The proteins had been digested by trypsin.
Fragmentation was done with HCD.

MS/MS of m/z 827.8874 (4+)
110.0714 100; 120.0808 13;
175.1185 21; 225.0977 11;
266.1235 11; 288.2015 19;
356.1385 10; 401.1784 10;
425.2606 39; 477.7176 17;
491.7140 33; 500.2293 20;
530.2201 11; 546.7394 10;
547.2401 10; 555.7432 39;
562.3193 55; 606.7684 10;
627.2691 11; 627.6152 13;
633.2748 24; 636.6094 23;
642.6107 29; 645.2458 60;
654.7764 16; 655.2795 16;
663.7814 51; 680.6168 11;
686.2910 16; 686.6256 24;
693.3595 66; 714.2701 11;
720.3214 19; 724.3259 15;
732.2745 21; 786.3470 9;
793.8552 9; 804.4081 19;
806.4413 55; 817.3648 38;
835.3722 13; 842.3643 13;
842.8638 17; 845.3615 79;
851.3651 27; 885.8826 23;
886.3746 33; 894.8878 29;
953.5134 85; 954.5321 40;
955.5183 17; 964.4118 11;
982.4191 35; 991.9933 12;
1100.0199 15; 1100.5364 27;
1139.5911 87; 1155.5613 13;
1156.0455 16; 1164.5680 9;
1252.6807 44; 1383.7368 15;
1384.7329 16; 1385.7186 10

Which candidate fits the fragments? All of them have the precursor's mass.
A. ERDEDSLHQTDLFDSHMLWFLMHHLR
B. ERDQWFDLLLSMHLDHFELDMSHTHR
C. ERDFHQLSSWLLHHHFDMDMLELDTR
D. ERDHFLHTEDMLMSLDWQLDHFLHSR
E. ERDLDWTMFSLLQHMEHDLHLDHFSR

Option: A; peptide: ERDEDSLHQTDLFDSHMLWFLMHHLR. b and y ions that find a matching peak: 27 for A, 2 for B, 2 for C, 2 for D and 2 for E.

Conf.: 0.98
Labelled peaks:
y1	175.1185
y2	288.2015
y3	425.2606
y4	562.3193
y5	693.3595
y6	806.4413
y7	953.5134
y8	1139.5911
y9	1252.6807
y12++	804.4081
y15++	991.9933
y17++	1100.0199
b3	401.1784
b4	530.2201
b5	645.2458
b6	732.2745
b7	845.3615
b8	982.4191
b8++	491.7140
b9++	555.7432
b11++	663.7814
b12++	720.3214
b13++	793.8552
b14++	851.3651
b15++	894.8878
b16+++	642.6107
b17+++	686.2910
y18-NH3++	1155.5613
b6-H2O	714.2701
b8-H2O	964.4118
b9-H2O++	546.7394
b11-H2O++	654.7764
b14-H2O++	842.3643
b14-NH3++	842.8638
b15-H2O++	885.8826
b15-NH3++	886.3746
a7	817.3648
internal SH	225.0977
internal HQ	266.1235
internal SHM	356.1385
immonium H	110.0714
immonium F	120.0808
b9-H2O++ iso1	547.2401
b11-H2O++ iso1	655.2795
b17+++ iso1	686.6256